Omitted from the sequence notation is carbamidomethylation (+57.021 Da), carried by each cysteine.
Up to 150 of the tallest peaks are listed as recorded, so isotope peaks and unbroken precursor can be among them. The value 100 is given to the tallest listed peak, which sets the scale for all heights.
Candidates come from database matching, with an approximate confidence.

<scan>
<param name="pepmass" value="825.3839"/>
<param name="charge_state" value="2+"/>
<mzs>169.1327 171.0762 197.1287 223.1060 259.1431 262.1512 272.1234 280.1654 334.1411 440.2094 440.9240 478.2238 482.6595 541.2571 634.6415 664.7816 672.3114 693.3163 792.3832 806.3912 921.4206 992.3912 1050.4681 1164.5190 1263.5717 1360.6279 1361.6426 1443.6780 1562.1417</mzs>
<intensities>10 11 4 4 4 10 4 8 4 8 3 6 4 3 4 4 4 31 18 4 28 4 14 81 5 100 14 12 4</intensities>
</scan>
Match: TSTPVNEEVSQSESR
Probability: 0.99
Theoretical neutral mass: 1648.7540 Da; Mass error: -0.5 ppm; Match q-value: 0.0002; Protein's organism: Caenorhabditis elegans
Peaks accounted for:
mz,ion
1360.63,y(12)
1164.52,y(10)
693.32,y(6)
921.42,y(8)
792.38,y(7)
1361.64,y(12) iso1
1050.47,y(9)
1443.68,y(13)-H2O
171.08,b(2)-H2O
169.13,int. PV-CO
262.15,y(2)
478.22,y(4)
1263.57,y(11)
197.13,int. PV
272.12,b(3)-H2O
672.31,y(12)-NH3²⁺

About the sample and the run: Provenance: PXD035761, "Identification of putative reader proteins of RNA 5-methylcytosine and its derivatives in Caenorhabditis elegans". Sample source (organism): Caenorhabditis elegans. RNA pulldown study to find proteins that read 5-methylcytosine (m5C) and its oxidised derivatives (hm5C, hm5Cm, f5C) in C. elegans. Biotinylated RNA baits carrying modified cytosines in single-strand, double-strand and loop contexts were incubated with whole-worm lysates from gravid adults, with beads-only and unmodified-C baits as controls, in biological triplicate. Sample conditions: material: whole worm lysate, RNA bait pulldown; time: gravid adult; medium: NGM plates with E. coli HB101. Digestion of the proteins employed trypsin. Instrument used: Q Exactive. These are deconvoluted peaks, so an ion of higher charge, the precursor included, can appear at its 1+ m/z.